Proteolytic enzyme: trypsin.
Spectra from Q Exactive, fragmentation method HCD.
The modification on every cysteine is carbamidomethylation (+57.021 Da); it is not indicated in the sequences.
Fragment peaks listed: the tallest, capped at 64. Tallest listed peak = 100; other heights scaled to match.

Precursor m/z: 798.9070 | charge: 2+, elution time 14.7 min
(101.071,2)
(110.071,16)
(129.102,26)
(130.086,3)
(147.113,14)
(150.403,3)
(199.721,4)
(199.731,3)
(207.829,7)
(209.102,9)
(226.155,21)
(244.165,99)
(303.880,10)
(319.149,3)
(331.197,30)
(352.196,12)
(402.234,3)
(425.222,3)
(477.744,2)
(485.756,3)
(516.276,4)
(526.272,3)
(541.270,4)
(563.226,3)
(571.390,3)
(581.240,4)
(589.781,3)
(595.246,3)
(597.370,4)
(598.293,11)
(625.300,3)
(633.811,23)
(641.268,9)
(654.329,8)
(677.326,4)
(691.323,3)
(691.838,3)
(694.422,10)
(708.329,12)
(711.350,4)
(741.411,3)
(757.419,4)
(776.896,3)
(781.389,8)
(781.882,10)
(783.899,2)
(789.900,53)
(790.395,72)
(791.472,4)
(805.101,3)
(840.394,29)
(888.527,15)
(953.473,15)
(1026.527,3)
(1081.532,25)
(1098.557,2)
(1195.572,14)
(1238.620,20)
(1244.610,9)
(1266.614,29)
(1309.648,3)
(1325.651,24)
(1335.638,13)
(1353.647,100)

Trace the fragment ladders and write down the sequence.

The precursor sits at m/z 798.9070 with charge 2+, so the neutral mass is 1595.799 Da.

y series, reading in from the C-terminus, initial value water plus a proton (19.018):
y1 147.113: +128.095 = K
y2 244.165: +97.052 = P
y3 331.197: +87.032 = S
y4 402.234: +71.037 = A
y5 516.276: +114.042 = N
y7 757.419: +241.143 = a gap that fits L/I + Q (order open)
Whole peptide (MH+) minus the last y ion: 839.39 = an unassigned stretch

b series | from N-terminus | start H+ (1.007):
b(n) 425.222: +424.215 = an unassigned stretch
b(n) 526.272: +101.050 = T
b(n) 654.329: +128.057 = Q
b(n) 711.350: +57.021 = G
b(n) 840.394: +129.044 = E
b(n) 953.473: +113.079 = L/I
b(n) 1081.532: +128.059 = Q
b(n) 1195.572: +114.040 = N
b(n) 1266.614: +71.042 = A
b(n) 1353.647: +87.033 = S
MH+ less water exceeds the last b ion by 225.15, corresponding to a gap that fits K + P (order open)

Together the steps give <gap 424.215>TQGELQNASPK, with each open stretch written as its mass. L stands for leucine or isoleucine, which have the same mass.

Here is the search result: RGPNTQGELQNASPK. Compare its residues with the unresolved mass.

Gap 424.215 -> RGPN (424.218)
The whole peptide comes to 1595.802 Da, against 1595.799 measured.

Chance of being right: 0.99
Peak annotations: y1 at 147.113, y2 at 244.165, y3 at 331.197, y4 at 402.234, y5 at 516.276, y7 at 757.419, b4 at 425.222, b5 at 526.272, b6 at 654.329, b7 at 711.350, b8 at 840.394, b9 at 953.473, b10 at 1081.532, b10^2 at 541.270, b11 at 1195.572, b11^2 at 598.293, b12 at 1266.614, b12^2 at 633.811, b13 at 1353.647, b13^2 at 677.326, y1-H2O at 129.102, y1-NH3 at 130.086, y2-H2O at 226.155, b11-NH3^2 at 589.781, b12-NH3^2 at 625.300, b13-H2O at 1335.638, a12 at 1238.620, a13 at 1325.651, precursor-H2O^2 at 789.900, precursor-NH3^2 at 790.395, imm(Q) at 101.071